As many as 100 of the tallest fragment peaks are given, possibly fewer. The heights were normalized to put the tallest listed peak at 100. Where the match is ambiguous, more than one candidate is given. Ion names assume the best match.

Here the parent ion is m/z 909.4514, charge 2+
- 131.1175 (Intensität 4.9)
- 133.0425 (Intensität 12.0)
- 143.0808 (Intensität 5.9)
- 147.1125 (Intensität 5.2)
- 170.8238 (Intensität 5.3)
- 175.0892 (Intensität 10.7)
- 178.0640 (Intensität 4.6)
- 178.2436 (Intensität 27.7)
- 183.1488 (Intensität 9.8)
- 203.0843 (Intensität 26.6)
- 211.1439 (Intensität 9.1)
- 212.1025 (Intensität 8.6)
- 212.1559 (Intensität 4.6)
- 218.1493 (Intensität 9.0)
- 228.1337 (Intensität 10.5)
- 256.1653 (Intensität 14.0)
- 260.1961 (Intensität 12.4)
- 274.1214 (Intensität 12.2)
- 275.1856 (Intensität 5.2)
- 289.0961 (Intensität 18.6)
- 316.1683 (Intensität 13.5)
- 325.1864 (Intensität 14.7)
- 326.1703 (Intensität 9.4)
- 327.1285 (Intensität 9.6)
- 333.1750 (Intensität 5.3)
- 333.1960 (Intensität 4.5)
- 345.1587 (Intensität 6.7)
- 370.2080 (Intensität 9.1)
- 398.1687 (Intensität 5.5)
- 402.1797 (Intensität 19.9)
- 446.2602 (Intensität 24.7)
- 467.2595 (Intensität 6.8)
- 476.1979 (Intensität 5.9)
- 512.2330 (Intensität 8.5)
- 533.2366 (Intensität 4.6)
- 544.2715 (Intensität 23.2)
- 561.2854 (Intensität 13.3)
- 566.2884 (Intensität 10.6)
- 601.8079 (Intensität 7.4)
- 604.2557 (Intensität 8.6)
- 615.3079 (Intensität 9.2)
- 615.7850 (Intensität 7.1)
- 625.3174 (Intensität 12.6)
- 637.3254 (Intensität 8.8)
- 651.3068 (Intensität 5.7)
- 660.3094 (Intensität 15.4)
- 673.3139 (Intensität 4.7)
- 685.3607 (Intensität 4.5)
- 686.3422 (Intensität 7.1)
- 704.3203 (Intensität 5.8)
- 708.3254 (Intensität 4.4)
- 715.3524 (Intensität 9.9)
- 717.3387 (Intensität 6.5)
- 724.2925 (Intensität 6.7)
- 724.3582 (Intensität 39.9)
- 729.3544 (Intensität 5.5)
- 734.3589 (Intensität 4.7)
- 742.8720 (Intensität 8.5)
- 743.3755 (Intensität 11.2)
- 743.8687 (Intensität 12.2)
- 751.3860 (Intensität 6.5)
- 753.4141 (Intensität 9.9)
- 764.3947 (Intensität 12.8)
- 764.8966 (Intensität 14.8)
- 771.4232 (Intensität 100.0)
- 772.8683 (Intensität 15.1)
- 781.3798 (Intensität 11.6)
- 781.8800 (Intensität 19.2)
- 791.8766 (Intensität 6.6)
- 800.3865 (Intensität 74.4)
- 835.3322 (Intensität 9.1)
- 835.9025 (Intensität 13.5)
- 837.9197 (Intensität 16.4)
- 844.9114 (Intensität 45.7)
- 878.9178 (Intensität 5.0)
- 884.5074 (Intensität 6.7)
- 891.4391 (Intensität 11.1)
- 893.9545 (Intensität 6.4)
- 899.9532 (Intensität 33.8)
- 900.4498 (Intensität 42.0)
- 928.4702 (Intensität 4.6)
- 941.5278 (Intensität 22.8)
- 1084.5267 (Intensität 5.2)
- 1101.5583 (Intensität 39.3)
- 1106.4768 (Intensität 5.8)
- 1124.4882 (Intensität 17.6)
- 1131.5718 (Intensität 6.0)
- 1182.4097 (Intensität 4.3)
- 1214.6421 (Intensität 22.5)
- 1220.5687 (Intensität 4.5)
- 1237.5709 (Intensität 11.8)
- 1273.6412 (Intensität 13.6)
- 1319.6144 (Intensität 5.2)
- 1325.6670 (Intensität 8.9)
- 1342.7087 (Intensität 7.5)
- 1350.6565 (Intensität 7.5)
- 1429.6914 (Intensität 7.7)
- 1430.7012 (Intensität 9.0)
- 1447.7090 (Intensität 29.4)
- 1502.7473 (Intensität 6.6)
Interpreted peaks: [(133.04, "immonium C(cam)"), (147.11, "y1"), (175.09, "a2"), (203.08, "b2"), (260.20, "y2"), (316.17, "b3"), (326.17, "int(PLD)"), (345.16, "int(ALC[+57.0215])"), (402.18, "int(LC[+57.0215]Q)"), (446.26, "y4"), (476.20, "b4"), (512.23, "int(PLDGE)"), (561.29, "y5"), (604.26, "b5"), (625.32, "int(PLDGEL)"), (717.34, "b6"), (753.41, "y7-H2O"), (771.42, "y7"), (884.51, "y8"), (900.45, "precursor-H2O^2+"), (941.53, "y9"), (1084.53, "y10-NH3"), (1101.56, "y10"), (1214.64, "y11"), (1325.67, "y12-NH3"), (1342.71, "y12")]
Call: MALC[+57.0215]QLC[+57.0215]GLPLDGELK, 0.99
Monoisotopic mass: 1816.8885 Da
Error: -0.2 ppm
Share of listed intensity explained: 35%
Bond coverage: 12 of 15
Protein match: Alkaline protease (CTI18_12775, A0A2G8I8J5)
Position in protein: 275-290
Organism: Prevotella intermedia
Precursor neutral mass: 1816.888 Da
Residues the ladder does not order: M1-A2, P10-L11, G13-E14

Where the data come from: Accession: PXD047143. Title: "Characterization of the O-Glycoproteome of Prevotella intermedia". organism=Prevotella intermedia ATCC 25611 = DSM 20706. Experimental condition: strain: ATCC 25611. Digested with trypsin. The instrument used was Orbitrap Fusion Lumos.